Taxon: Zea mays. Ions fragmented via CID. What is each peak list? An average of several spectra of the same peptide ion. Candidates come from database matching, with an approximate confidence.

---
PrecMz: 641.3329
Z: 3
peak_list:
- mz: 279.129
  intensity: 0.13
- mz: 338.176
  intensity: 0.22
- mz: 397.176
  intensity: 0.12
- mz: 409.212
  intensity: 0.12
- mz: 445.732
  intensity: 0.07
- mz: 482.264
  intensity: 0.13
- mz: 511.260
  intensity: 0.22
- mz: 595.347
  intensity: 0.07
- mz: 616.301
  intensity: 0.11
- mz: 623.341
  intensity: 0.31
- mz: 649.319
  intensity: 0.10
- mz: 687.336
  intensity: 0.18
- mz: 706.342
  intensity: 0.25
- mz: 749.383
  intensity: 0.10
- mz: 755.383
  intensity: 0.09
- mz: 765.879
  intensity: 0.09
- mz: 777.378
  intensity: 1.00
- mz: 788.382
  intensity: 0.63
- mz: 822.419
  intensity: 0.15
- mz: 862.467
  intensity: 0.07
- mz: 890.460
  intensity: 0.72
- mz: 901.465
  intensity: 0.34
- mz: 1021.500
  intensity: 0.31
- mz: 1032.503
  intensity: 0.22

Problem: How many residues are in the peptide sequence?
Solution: Peptide length = 18 residues.

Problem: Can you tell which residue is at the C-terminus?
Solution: It is tyrosine (Y).

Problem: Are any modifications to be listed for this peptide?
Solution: No, there is none to report.

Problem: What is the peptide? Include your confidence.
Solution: SHLPVDGAIMITASHLPY
Confidence: 99%

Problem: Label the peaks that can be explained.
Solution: b8 = 777.378; b9 = 890.460; y7 = 788.382; y8 = 901.465; b10 = 1021.500; b7 = 706.342; y9 = 1032.503; b3 = 338.176; y4-H2O = 511.260; y6 = 687.336; b16^2 = 822.419; y2 = 279.129; int. ASHL = 409.212; int. TASH = 397.176; y5 = 616.301; b6 = 649.319; a8 = 749.383; b15^2 = 765.879; b9^2 = 445.732; a9 = 862.467

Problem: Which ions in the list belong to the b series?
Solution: b3, b6, b7, b8, b9, b10, b15 and b16.

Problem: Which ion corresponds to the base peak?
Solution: The identity of the m/z 777.378 peak is b8: the first 8 residues (SHLPVDGA), charge 1+.

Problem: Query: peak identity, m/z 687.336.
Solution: The peak at m/z 687.336 is assigned to y6, which represents the last 6 residues (ASHLPY), charge 1+.

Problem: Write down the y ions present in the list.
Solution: y2, y5, y6, y7, y8 and y9.